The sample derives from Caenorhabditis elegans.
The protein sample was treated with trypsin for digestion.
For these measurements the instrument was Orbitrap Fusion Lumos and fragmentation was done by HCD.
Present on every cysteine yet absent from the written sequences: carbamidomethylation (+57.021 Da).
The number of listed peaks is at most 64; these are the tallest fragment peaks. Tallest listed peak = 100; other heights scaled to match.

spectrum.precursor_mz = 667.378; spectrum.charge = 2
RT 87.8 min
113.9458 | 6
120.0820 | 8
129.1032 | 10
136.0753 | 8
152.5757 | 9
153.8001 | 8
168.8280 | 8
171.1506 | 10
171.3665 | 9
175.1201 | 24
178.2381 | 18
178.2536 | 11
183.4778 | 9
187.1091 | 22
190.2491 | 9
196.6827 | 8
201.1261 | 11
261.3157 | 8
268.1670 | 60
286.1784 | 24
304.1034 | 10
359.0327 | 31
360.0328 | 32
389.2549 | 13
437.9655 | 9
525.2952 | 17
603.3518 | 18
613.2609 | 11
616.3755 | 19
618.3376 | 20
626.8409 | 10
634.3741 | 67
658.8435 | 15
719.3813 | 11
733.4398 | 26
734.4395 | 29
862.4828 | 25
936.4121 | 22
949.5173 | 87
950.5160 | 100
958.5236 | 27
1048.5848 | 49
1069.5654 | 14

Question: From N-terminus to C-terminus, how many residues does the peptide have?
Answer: Residue count: 12.

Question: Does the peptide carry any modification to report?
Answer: No reportable modification.

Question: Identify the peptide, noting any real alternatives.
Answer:
1. VSVVSEVPFSKR, 99%

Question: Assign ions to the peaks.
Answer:
mz,ion
120.08,immonium F
175.12,y1
187.11,b2
268.17,b3-H2O
286.18,b3
634.37,y5
733.44,y6
862.48,y7
949.52,y8
950.52,y8 iso1
1048.58,y9